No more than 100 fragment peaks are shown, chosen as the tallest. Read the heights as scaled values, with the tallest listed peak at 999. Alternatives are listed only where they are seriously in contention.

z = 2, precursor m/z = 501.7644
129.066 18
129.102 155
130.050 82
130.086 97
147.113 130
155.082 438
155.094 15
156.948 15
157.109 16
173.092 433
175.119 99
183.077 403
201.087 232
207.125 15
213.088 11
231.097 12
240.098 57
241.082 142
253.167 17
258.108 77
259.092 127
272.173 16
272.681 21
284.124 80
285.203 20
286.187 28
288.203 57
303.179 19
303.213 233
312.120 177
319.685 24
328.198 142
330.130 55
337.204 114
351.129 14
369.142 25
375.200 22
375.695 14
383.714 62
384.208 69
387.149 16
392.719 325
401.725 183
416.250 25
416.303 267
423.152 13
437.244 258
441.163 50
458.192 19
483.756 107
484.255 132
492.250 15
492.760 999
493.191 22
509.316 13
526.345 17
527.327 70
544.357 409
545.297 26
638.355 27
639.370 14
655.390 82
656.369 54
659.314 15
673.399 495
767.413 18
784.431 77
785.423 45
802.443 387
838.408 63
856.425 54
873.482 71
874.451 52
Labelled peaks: 147.113 (y1) | 303.213 (y2) | 416.303 (y3) | 544.357 (y4) | 272.681 (y4(2+)) | 673.399 (y5) | 337.204 (y5(2+)) | 802.443 (y6) | 401.725 (y6(2+)) | 873.482 (y7) | 437.244 (y7(2+)) | 201.087 (b2) | 330.130 (b3) | 856.425 (b7) | 129.102 (y1-H2O) | 130.086 (y1-NH3) | 285.203 (y2-H2O) | 286.187 (y2-NH3) | 526.345 (y4-H2O) | 527.327 (y4-NH3) | 655.390 (y5-H2O) | 656.369 (y5-NH3) | 328.198 (y5-H2O(2+)) | 784.431 (y6-H2O) | 785.423 (y6-NH3) | 392.719 (y6-H2O(2+)) | 183.077 (b2-H2O) | 312.120 (b3-H2O) | 441.163 (b4-H2O) | 838.408 (b7-H2O) | 173.092 (a2) | 492.760 (prec-H2O(2+)) | 231.097 (int. EE-CO) | 240.098 (int. EQ-H2O) | 241.082 (int. EE-H2O) | 258.108 (int. EQ) | 259.092 (int. EE) | 369.142 (int. EEQ-H2O) | 387.149 (int. EEQ) | 458.192 (int. AEEQ)
Top hit: EAEEQLRK
Estimated probability: 99%
Also possible: none
PTMs: none
Chemical formula: C41H71N13O16
Calculated mass: 1001.5142 Da
Error: +0.1 ppm
Bond coverage: 7 of 7
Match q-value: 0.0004
Protein match: Plectin (PLEC, A0A3Q1MRS3)
Protein positions: 871-878
Taxon: Bos taurus
Measured neutral mass: 1001.514 Da
Order taken from the database: none

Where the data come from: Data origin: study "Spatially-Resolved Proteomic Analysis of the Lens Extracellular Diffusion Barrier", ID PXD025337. The sample was sourced from Bos taurus. Experimental condition: material: lens cortex (laser capture microdissected). enzyme=trypsin. Instrument = Q Exactive Plus; fragmentation = HCD.